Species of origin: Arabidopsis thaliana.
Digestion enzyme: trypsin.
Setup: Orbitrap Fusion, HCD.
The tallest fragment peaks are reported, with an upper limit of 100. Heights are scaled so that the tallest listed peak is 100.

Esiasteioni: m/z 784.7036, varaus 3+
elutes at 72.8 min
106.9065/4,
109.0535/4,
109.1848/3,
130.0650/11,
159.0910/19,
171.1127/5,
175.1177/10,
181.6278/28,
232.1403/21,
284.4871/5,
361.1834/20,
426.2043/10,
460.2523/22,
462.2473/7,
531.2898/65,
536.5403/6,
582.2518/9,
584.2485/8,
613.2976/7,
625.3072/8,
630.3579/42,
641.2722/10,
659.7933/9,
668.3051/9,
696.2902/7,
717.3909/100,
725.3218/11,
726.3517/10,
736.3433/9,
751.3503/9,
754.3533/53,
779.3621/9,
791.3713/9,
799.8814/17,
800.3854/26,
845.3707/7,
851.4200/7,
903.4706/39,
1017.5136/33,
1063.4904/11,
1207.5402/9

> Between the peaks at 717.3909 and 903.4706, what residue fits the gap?
The residue matching the gap of 186.0797 is tryptophan (W), residue mass 186.0793.

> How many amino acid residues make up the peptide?
It has 22 residues.

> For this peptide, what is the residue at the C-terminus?
Arginine (R).

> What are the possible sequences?
IGPGHYEPPN[Deamidated]GSQNWSVAVEGR
Certainty: probable, 95%
Lower-ranked matches: none

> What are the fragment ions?
159.09,W immonium
171.11,b2
175.12,y1
232.14,y2
361.18,y3
426.20,b8++
460.25,y4
462.25,b5
531.29,y5
582.25,internal PPN[Deamidated]GSQ
584.25,internal PGHYE
625.31,b6
630.36,y6
659.79,b13-NH3++
668.31,b13++
717.39,y7
725.32,b14++
736.34,b7-H2O
751.35,y14++
754.35,b7
791.37,y15-NH3++
799.88,y15++
800.39,y15++ M+1
903.47,y8
1017.51,y9
1063.49,b10
1207.54,b12

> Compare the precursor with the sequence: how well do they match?
The error is -1.7 ppm, given a calculated m/z of 784.7050.

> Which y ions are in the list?
y1, y2, y3, y4, y5, y6, y7, y8, y9, y14 and y15.

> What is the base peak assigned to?
The peak at m/z 717.3909 is y7: the last 7 residues (SVAVEGR), charge 1+.

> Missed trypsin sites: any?
There are none.